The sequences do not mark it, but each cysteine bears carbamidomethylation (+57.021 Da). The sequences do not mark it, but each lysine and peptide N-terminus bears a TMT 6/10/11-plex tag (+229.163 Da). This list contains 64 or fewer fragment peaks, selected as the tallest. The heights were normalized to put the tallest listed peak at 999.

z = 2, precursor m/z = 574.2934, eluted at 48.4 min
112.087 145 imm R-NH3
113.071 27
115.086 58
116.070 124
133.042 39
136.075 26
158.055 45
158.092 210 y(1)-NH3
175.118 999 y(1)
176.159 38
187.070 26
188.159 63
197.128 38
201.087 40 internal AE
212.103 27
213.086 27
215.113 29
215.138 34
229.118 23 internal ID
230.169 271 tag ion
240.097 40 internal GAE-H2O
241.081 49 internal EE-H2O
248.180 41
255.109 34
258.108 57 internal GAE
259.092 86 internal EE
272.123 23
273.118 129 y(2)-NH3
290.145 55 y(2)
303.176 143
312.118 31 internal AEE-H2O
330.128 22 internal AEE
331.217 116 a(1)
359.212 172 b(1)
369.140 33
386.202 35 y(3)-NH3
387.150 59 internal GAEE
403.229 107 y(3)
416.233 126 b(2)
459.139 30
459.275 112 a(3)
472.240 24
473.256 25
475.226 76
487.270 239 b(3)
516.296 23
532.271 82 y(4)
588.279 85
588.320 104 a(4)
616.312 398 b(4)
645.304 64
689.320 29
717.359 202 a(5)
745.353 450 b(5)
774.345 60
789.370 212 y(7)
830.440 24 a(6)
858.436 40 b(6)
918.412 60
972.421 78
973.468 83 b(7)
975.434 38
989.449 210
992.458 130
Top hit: EGAEEIDR
Certainty: 99%
Modifications: only the fixed ones; Chemical formula: C44[13C]4H79N12[15N]O19; Precursor mass error: +0.2 ppm; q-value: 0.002; Species: Homo sapiens; Residues whose order the peaks leave open: none
Probable second peptide in the scan: EGGDGEEQDVGDAGR/3 at m/z 573.93, with y(3) 303.176, b(3) 473.256, y(5) 475.226, b(4) 588.279, b(5) 645.304, y(7) 689.320, b(6) 774.345

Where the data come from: The sample was taken from Homo sapiens. The proteins had been digested by trypsin. Measured on Q Exactive.